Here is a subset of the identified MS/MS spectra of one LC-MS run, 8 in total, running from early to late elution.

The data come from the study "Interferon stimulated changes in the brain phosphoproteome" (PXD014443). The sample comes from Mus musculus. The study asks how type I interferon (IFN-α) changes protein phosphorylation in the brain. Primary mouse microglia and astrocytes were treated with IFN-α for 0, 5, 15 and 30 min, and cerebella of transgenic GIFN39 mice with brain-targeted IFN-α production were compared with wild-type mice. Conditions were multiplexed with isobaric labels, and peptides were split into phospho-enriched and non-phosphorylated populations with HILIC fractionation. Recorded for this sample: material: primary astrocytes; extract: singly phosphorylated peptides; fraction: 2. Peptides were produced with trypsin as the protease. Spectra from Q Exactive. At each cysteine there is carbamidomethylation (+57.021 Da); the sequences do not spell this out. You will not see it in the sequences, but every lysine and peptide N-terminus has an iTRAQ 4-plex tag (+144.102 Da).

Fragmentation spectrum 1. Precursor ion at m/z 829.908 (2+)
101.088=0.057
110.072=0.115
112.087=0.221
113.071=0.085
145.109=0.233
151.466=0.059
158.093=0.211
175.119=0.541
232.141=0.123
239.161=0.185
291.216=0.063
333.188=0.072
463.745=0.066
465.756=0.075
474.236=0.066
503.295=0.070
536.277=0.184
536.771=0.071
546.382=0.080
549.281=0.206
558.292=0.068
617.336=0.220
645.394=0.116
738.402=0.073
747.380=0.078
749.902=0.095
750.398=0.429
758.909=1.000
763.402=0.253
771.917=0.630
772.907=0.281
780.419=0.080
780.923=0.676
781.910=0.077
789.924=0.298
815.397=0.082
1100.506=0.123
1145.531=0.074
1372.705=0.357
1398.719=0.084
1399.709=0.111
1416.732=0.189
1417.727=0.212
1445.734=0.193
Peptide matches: {"KNNTS(+79.97)ENGLTGR": 0.90, "KNNT(+79.97)SENGLTGR": 0.05}
Chemical formula: C58[13C]6H112N21[15N]2O26P; From protein: General transcription factor 3C polypeptide 1 (Gtf3c1, Q8K284); Location: 1138-1149; Species: Mus musculus
Matched peaks for the leading candidate: 175.119 = y1+; 232.141 = y2+; 333.188 = y3+; 503.295 = y5+; 617.336 = y6+; 645.394 = b3+; 158.093 = y1-NH3+; 815.397 = y8-H3PO4+; 558.292 = b8-H3PO4++; 780.923 = precursor-H3PO4++; 112.087 = imm R-NH3; 145.109 = whole tag

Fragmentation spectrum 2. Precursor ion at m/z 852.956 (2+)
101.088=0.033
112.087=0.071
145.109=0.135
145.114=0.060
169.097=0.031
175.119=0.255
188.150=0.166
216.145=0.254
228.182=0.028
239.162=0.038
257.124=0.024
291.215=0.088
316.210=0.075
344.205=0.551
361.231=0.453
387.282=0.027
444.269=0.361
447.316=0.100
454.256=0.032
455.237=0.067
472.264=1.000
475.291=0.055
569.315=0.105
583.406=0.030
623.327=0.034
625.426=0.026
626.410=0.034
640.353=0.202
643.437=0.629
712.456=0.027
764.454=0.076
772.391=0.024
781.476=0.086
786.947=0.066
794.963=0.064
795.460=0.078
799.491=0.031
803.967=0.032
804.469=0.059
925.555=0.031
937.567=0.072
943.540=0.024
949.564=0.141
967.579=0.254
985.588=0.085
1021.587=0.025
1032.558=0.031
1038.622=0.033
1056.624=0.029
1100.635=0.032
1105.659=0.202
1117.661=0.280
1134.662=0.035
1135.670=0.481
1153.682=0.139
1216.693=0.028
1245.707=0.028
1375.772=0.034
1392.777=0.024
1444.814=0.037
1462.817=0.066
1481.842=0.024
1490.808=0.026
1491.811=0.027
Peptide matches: {"AQQPAPASS(+79.97)PVKR": 0.95}
Chemical formula: C65[13C]6H122N21[15N]2O23P; From protein: Myocardin-related transcription factor A (Mrtfa, Q8K4J6); Location: 598-610; Species: Mus musculus
Matched peaks: 175.119 = y1+; 447.316 = y2+; 643.437 = y4+; 216.145 = b1+; 344.205 = b2+; 472.264 = b3+; 569.315 = b4+; 640.353 = b5+; 625.426 = y4-H2O+; 626.410 = y4-NH3+; 712.456 = y5-H3PO4+; 799.491 = y6-H3PO4+; 967.579 = y8-H3PO4+; 1038.622 = y9-H3PO4+; 1135.670 = y10-H3PO4+; 454.256 = b3-H2O+; 455.237 = b3-NH3+; 623.327 = b5-NH3+; 188.150 = a1+; 316.210 = a2+; 444.269 = a3+; 803.967 = precursor-H3PO4++; 169.097 = int. PA; 257.124 = int. QQ; 112.087 = imm R-NH3; 145.109 = whole tag; 804.469 = precursor-H3PO4++ isotope

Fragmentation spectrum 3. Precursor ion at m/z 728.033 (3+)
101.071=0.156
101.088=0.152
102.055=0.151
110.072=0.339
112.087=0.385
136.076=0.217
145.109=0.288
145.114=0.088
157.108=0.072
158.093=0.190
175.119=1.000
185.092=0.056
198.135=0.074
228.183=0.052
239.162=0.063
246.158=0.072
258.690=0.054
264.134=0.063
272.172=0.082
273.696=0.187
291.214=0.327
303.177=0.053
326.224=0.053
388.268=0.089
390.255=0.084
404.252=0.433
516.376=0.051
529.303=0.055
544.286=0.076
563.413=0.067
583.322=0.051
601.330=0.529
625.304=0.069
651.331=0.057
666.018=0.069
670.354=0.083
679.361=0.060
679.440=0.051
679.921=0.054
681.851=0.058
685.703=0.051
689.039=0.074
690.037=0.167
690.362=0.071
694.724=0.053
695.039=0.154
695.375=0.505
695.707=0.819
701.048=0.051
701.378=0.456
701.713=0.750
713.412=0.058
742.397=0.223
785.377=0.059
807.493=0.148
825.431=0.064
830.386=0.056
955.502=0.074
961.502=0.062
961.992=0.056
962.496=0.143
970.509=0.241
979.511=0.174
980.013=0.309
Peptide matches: {"KVYQYSNSRS(+79.97)PSLER": 0.98}
Chemical formula: C86[13C]6H149N26[15N]2O31P; From protein: Zinc finger E-box-binding homeobox 2 (Zeb2, Q9R0G7); Location: 696-710; Species: Mus musculus
Matched peaks: 175.119 = y1+; 601.330 = y5+; 516.376 = b2+; 258.690 = b2++; 679.440 = b3+; 807.493 = b4+; 404.252 = b4++; 529.303 = b6++; 157.108 = y1-H2O+; 158.093 = y1-NH3+; 583.322 = y5-H2O+; 670.354 = y6-H3PO4+; 742.397 = b10-H3PO4++; 955.502 = b14-H3PO4++; 695.375 = precursor-H3PO4+++; 101.071 = imm Q; 102.055 = imm E; 112.087 = imm R-NH3; 136.076 = imm Y; 145.109 = whole tag; 695.707 = precursor-H3PO4+++ isotope

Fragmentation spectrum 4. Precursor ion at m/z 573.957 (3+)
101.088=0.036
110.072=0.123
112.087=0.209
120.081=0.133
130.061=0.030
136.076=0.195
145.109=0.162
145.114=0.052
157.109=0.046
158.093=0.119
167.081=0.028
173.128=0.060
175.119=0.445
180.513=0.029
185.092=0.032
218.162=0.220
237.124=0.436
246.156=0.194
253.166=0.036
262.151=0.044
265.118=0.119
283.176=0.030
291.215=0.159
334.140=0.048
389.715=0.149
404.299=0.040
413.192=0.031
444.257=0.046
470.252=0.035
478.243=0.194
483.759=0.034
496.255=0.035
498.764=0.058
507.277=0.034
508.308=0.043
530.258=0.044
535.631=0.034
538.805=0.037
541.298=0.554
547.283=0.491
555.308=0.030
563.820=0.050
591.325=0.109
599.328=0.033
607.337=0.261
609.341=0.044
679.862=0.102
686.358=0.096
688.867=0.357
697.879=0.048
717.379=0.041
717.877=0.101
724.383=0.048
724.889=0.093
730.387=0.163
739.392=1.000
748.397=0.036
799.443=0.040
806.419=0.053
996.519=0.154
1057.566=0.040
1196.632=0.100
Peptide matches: {"TYSLGS(+79.97)ALRPSTSR": 0.99}
Chemical formula: C67[13C]3H119N21[15N]O26P; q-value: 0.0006; From protein: Vimentin (Vim, P20152); Location: 37-50; Species: Mus musculus
Matched peaks: 175.119 = y1+; 262.151 = y2+; 547.283 = y5+; 444.257 = y8++; 246.156 = b1+; 496.255 = b3+; 609.341 = b4+; 157.109 = y1-H2O+; 158.093 = y1-NH3+; 530.258 = y5-NH3+; 686.358 = y6-NH3+; 799.443 = y7-NH3+; 507.277 = y10-H3PO4++; 563.820 = y11-H3PO4++; 607.337 = y12-H3PO4++; 688.867 = y13-H3PO4++; 478.243 = b3-H2O+; 591.325 = b4-H2O+; 806.419 = b7-H3PO4+; 724.383 = b13-H3PO4++; 218.162 = a1+; 541.298 = precursor-H3PO4+++; 167.081 = int. PS-H2O; 185.092 = int. PS; 112.087 = imm R-NH3; 136.076 = imm Y; 145.109 = whole tag

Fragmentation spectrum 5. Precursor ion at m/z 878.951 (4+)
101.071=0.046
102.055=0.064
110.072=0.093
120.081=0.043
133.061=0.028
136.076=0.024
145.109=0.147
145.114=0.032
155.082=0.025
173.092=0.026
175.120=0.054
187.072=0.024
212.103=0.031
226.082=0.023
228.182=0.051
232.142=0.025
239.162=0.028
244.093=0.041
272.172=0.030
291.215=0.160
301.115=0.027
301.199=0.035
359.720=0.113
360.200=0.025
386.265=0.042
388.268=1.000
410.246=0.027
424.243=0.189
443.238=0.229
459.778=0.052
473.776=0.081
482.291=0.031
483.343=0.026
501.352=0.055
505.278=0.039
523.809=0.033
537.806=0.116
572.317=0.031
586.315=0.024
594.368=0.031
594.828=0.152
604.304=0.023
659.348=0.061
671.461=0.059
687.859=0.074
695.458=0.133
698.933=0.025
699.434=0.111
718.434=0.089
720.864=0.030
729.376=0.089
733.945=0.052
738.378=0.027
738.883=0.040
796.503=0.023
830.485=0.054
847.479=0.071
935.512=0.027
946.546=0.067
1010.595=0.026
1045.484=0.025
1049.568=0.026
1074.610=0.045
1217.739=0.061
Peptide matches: {"VSKDEVQNEGTAAESDS(+79.97)PLKEDGLLPK": 0.95}
Chemical formula: C136[13C]12H247N36[15N]4O55P; From protein: Cell cycle and apoptosis regulator protein 2 (Ccar2, Q8VDP4); Location: 596-622; Species: Mus musculus
Matched peaks: 291.215 = y1+; 388.268 = y2+; 501.352 = y3+; 671.461 = y5+; 594.368 = y8++; 699.434 = y10++; 718.434 = b4+; 359.720 = b4++; 847.479 = b5+; 424.243 = b5++; 946.546 = b6+; 473.776 = b6++; 1074.610 = b7+; 537.806 = b7++; 594.828 = b8++; 659.348 = b9++; 687.859 = b10++; 738.378 = b11++; 483.343 = y3-H2O+; 733.945 = y11-H3PO4++; 1049.568 = y18-H3PO4++; 586.315 = b8-NH3++; 729.376 = b11-H2O++; 155.082 = int. TA-H2O; 173.092 = int. TA; 187.072 = int. EG; 226.082 = int. NE-H2O; 244.093 = int. NE; 301.115 = int. NEG; 604.304 = int. SKDE; 101.071 = imm Q; 102.055 = imm E; 145.109 = whole tag; 738.883 = b11++ isotope

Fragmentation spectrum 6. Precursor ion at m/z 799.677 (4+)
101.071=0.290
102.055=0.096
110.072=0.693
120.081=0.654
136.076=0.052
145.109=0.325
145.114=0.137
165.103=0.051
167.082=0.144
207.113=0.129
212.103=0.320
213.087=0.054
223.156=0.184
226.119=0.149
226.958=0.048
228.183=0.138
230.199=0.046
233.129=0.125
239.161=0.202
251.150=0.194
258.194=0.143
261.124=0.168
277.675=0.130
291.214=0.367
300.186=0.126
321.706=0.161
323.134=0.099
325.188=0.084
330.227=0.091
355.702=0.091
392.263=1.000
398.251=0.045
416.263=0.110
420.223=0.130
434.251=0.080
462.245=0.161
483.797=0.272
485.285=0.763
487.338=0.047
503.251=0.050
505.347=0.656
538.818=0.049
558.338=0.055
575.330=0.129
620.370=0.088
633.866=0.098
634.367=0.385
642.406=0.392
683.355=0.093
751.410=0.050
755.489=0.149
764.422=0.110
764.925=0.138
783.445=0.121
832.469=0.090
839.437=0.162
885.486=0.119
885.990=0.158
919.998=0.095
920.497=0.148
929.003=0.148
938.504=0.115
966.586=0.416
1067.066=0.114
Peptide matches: {"LSAS(+79.97)PQEVGKPYLESFQPNLHITK": 0.95}
Chemical formula: C134[13C]9H228N34[15N]3O43P; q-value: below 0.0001; From protein: Reticulon-4 (Rtn4, Q99P72); Location: 765-788; Species: Mus musculus
Matched peaks: 291.214 = y1+; 392.263 = y2+; 505.347 = y3+; 642.406 = y4+; 321.706 = y4++; 755.489 = y5+; 966.586 = y7+; 483.797 = y7++; 258.194 = b1+; 416.263 = b3+; 683.355 = b10++; 487.338 = y3-H2O+; 538.818 = y8-H2O++; 398.251 = b3-H2O+; 485.285 = b4-H3PO4+; 839.437 = b7-H3PO4+; 938.504 = b8-H3PO4+; 634.367 = b10-H3PO4++; 764.422 = b12-H3PO4++; 885.486 = b14-H3PO4++; 929.003 = b15-H3PO4++; 230.199 = a1+; 212.103 = int. PN; 223.156 = int. LH-CO; 226.119 = int. PQ; 233.129 = int. PY-CO; 251.150 = int. LH; 261.124 = int. PY; 325.188 = int. PNL; 330.227 = int. GK; 462.245 = int. PNLH; 503.251 = int. PYLE; 558.338 = int. EVGK; 575.330 = int. PNLHI; 783.445 = int. PQEVGK; 101.071 = imm Q; 102.055 = imm E; 110.072 = imm H; 120.081 = imm F; 136.076 = imm Y; 145.109 = whole tag; 764.925 = b12-H3PO4++ isotope; 885.990 = b14-H3PO4++ isotope

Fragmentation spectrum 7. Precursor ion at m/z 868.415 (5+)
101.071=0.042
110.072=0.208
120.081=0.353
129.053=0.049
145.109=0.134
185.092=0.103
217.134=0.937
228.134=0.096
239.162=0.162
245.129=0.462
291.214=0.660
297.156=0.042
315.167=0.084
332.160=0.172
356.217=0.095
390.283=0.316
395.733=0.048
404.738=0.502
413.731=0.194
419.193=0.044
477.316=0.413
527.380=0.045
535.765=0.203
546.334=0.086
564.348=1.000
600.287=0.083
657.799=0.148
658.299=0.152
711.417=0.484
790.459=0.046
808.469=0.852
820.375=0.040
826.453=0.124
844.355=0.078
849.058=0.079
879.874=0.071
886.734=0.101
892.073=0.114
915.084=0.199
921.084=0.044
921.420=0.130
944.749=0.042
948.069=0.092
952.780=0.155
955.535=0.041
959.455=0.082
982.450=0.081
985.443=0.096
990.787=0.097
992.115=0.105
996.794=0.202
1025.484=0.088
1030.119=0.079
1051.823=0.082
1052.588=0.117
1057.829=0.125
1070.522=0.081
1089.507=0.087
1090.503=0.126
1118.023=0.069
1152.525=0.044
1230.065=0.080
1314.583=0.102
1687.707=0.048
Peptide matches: {"RILS(+79.97)DDEDEDEEDAFKGSHTNSINISPFPFSSVK": 0.99}
Chemical formula: C177[13C]9H286N46[15N]3O68P; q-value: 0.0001; From protein: DNA excision repair protein ERCC-6-like (Ercc6l, Q8BHK9); Location: 1018-1051; Species: Mus musculus
Matched peaks: 291.214 = y1+; 390.283 = y2+; 477.316 = y3+; 239.162 = y3++; 564.348 = y4+; 711.417 = y5+; 808.469 = y6+; 404.738 = y6++; 955.535 = y7+; 1052.588 = y8+; 527.380 = b3+; 546.334 = y4-H2O+; 790.459 = y6-H2O+; 395.733 = y6-H2O++; 826.453 = b6-H3PO4+; 413.731 = b6-H3PO4++; 1070.522 = b8-H3PO4+; 535.765 = b8-H3PO4++; 600.287 = b9-H3PO4++; 1314.583 = b10-H3PO4+; 657.799 = b10-H3PO4++; 1687.707 = b13-H3PO4+; 844.355 = b13-H3PO4++; 879.874 = b14-H3PO4++; 1089.507 = b16-H3PO4++; 1118.023 = b17-H3PO4++; 1230.065 = b19-H3PO4++; 185.092 = int. SP; 217.134 = int. PF-CO; 228.134 = int. IN; 245.129 = int. PF; 297.156 = int. NSI-H2O; 315.167 = int. NSI; 332.160 = int. SPF; 419.193 = int. PFSS; 110.072 = imm H; 120.081 = imm F; 145.109 = whole tag; 658.299 = b10-H3PO4++ isotope

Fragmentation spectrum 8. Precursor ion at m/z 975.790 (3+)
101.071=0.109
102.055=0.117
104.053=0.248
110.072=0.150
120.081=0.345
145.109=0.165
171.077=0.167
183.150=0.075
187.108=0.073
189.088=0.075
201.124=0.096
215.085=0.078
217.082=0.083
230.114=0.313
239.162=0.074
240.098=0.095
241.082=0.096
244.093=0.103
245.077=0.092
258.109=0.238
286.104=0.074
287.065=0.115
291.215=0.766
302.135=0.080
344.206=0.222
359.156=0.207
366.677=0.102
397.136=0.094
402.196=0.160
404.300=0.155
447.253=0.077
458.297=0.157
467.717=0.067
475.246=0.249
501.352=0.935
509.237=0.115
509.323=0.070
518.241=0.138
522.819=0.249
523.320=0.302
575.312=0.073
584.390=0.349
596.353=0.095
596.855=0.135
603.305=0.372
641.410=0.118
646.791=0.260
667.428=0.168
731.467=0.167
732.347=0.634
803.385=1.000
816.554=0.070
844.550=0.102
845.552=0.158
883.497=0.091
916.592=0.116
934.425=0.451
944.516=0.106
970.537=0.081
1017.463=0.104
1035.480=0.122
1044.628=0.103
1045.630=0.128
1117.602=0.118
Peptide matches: {"AQMQEAMTQEVSDVFSDTTT(+79.97)PIK": 0.85, "AQMQEAMTQEVSDVFS(+79.97)DTTTPIK": 0.05}
Chemical formula: C115[13C]6H198N29[15N]2O46PS2; From protein: Vinculin (Vcl, Q64727); Location: 585-607; Species: Mus musculus
Matched peaks for the leading candidate: 291.215 = y1+; 404.300 = y2+; 501.352 = y3+; 344.206 = b2+; 475.246 = b3+; 603.305 = b4+; 732.347 = b5+; 803.385 = b6+; 934.425 = b7+; 1035.480 = b8+; 584.390 = y4-H3PO4+; 1017.463 = b8-H2O+; 447.253 = a3+; 575.312 = a4+; 187.108 = int. VS; 189.088 = int. DT-CO; 217.082 = int. DT; 230.114 = int. TQ; 240.098 = int. QE-H2O; 258.109 = int. QE; 302.135 = int. VSD; 359.156 = int. TQE; 101.071 = imm Q; 102.055 = imm E; 104.053 = imm M; 120.081 = imm F; 145.109 = whole tag